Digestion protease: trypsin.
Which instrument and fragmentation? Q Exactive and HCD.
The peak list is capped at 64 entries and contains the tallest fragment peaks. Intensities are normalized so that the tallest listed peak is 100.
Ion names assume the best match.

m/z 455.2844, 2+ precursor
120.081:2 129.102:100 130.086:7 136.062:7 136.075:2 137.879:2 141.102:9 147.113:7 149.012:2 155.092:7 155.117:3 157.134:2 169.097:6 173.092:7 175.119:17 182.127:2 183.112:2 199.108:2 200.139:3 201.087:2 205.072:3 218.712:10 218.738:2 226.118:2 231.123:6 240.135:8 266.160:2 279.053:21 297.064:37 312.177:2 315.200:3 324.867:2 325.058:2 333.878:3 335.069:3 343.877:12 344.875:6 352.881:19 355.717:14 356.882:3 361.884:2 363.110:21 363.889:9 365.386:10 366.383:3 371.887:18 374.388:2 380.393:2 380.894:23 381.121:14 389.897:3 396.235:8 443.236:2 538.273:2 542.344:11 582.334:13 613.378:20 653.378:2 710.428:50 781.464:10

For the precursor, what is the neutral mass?
Mass (neutral) 908.554 Da, computed as (m/z − 1.00728) × 2.

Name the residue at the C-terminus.
Lysine, i.e. K.

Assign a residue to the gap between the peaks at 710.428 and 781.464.
gap=71.036; residue=alanine (A); residue mass=71.037

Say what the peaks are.
- 147.113: y1+
- 315.200: y3+
- 542.344: y5+
- 613.378: y6+
- 710.428: y7+
- 355.717: y7++
- 781.464: y8+
- 200.139: b2+
- 129.102: y1-H2O+
- 130.086: y1-NH3+
- 182.127: b2-H2O+
- 183.112: b2-NH3+
- 240.135: internal-APA
- 396.235: internal-PAAR

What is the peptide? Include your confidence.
{"KAPAARPAK": "secure"}

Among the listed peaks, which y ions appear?
y1, y3, y5, y6, y7 and y8.

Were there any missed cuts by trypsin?
1 skipped, after K1.

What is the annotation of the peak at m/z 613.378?
The peak at m/z 613.378 belongs to y6+, i.e. the last 6 residues (AARPAK), charge 1+.

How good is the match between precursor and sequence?
Calculated m/z: 455.2851; error: -1.5 ppm.